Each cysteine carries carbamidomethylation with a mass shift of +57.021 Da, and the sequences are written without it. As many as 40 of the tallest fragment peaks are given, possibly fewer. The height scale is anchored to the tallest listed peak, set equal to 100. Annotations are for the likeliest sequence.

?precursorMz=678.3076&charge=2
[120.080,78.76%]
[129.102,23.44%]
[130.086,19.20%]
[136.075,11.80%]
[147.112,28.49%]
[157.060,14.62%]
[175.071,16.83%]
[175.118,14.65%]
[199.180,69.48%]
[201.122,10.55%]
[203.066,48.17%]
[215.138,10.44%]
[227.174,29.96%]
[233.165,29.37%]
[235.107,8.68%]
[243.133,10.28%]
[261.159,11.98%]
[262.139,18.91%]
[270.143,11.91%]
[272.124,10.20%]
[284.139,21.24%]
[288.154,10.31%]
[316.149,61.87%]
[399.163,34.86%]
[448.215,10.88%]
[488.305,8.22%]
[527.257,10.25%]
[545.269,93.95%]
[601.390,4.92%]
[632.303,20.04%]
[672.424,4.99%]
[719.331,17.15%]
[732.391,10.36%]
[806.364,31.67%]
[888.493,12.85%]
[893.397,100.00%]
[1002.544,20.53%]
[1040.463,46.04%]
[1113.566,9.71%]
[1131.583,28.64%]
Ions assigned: y1 +K at 147.112; y2 +D at 262.139; y3 +W at 448.215; y4 +P at 545.269; y5 +S at 632.303; y6 +S at 719.331; y7 +S at 806.364; y8 +S at 893.397; y9 +F at 1040.463; b2 +SD at 203.066; b3 +L at 316.149; y1-H2O at 129.102; y1-NH3 at 130.086; y4-H2O at 527.257; a2 at 175.071; a3 at 288.154; int(LF-CO) at 233.165; int(FS) at 235.107; int(LF) at 261.159; int(SSP) at 272.124; int(PW) at 284.139; int(PWD) at 399.163; imm. F at 120.080
Matches:
  SDLFSSSSPWDK - almost certain, 99%
Molecular formula: C60H86N14O22
Theoretical neutral mass: 1354.6041 Da
Precursor error: -2.6 ppm
Precursor neutral mass: 1354.601 Da
Order taken from the database: S1-D2

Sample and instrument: Sample: Homo sapiens. Recorded for this sample: run type: fraction series; strain: HCCLM3; material: cells; health: hepatocellular carcinoma; method: Q Exactive, data-dependent LC-MS/MS. Fragmentation technique: HCD.